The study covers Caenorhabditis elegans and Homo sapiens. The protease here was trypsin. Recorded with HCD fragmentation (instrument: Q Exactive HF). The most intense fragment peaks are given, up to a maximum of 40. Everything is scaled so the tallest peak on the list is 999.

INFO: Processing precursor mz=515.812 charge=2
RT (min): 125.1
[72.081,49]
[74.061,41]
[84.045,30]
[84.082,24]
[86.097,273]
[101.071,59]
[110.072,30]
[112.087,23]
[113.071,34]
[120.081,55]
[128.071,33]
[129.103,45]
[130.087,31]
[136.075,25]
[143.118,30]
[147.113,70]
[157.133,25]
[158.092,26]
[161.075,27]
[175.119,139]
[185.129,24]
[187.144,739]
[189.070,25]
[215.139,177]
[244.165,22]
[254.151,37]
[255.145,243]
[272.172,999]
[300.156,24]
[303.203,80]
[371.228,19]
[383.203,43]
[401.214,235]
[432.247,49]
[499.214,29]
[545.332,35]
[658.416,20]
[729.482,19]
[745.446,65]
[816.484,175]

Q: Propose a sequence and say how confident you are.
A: TLASLLEGVK (0.99)

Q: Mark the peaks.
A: 72.081 immonium V; 74.061 a1+; 84.045 immonium E-H2O; 84.082 immonium K-NH3; 86.097 immonium L/I; 129.103 y1-H2O+; 130.087 y1-NH3+; 147.113 y1+; 157.133 LA-CO internal; 185.129 LA internal; 187.144 a2+; 215.139 b2+; 300.156 LEG internal; 303.203 y3+; 432.247 y4+; 545.332 y5+; 658.416 y6+; 745.446 y7+; 816.484 y8+

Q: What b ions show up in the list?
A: b2.

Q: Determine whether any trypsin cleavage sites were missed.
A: Count: 0.

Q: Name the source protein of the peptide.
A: ATP synthase-coupling factor 6, mitochondrial (atp-4, O16517, Caenorhabditis elegans), residues 94 to 103.

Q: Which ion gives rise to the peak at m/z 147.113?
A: m/z 147.113: y1+, the last residue (K), charge 1+.